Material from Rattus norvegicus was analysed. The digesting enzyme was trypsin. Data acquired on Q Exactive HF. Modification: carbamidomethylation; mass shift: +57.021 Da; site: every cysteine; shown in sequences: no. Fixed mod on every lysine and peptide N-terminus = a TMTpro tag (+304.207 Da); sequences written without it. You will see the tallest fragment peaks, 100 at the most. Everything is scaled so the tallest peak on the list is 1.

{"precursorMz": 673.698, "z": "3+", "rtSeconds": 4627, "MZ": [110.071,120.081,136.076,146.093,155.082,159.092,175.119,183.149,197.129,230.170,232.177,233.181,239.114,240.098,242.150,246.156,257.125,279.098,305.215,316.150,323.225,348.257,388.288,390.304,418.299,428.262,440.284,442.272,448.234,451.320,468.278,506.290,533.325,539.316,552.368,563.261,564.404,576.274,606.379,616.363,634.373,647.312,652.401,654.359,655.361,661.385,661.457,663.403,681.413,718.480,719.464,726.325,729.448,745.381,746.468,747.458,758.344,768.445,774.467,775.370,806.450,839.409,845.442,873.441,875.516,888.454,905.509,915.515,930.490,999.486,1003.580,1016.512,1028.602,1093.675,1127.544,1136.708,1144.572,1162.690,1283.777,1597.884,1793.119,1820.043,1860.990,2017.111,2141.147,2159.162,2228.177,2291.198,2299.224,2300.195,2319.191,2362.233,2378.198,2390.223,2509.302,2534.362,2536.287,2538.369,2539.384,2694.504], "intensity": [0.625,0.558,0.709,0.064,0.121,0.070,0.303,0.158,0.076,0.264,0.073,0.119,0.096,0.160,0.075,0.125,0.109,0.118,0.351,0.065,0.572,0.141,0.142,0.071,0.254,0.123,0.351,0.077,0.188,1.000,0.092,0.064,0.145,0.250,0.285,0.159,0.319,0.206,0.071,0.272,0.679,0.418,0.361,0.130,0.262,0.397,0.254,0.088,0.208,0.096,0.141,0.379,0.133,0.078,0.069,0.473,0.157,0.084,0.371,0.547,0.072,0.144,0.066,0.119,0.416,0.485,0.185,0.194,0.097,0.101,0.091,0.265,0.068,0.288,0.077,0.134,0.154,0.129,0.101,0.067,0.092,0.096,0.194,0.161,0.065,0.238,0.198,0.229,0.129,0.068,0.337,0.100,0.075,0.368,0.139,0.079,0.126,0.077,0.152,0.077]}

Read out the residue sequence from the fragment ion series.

The precursor at m/z 673.698 with charge 3+ has a neutral mass of 2018.072 Da.

y series, C-terminal residue first, counted from water plus a proton (19.018):
y1 175.119: +156.101 = R
y2 246.156: +71.037 = A
y? 576.274: +330.118 = a gap that this step does not resolve
y? 647.312: +71.038 = A
y? 775.370: +128.058 = Q
y? 888.454: +113.084 = L/I
y? 1016.512: +128.058 = Q
y? 1144.572: +128.060 = Q
Beyond the last y ion, up to the whole peptide (MH+): 874.51 = a gap that this step does not resolve

We read the b series from the N-terminus, starting from a proton (1.007):
b1 418.299: +417.292 = L/I with the terminal +304.21
b3 634.373: +216.074 = tentatively D + T, or E + S, order unknown
b4 747.458: +113.085 = L/I
b5 875.516: +128.058 = Q
b6 1003.580: +128.064 = Q

The steps fix L<216.074>LQQQLQA<330.118>AR, where a mass stands for residues that they leave open. L is written for L/I.

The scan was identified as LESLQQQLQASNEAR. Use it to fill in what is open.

216.074: ES, 216.075 by calculation
330.118: SNE, 330.118 by calculation
Calculated mass 2018.072 Da; observed 2018.072 Da.

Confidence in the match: 99%
Annotation:
| m/z | ion |
|---|---|
| 175.119 | y1 |
| 246.156 | y2 |
| 576.274 | y5 |
| 647.312 | y6 |
| 775.370 | y7 |
| 888.454 | y8 |
| 1016.512 | y9 |
| 1144.572 | y10 |
| 418.299 | b1 |
| 634.373 | b3 |
| 747.458 | b4 |
| 875.516 | b5 |
| 1003.580 | b6 |
| 758.344 | y7-NH3 |
| 999.486 | y9-NH3 |
| 1127.544 | y10-NH3 |
| 616.363 | b3-H2O |
| 729.448 | b4-H2O |
| 390.304 | a1 |
| 606.379 | a3 |
| 719.464 | a4 |
| 305.215 | tag ion |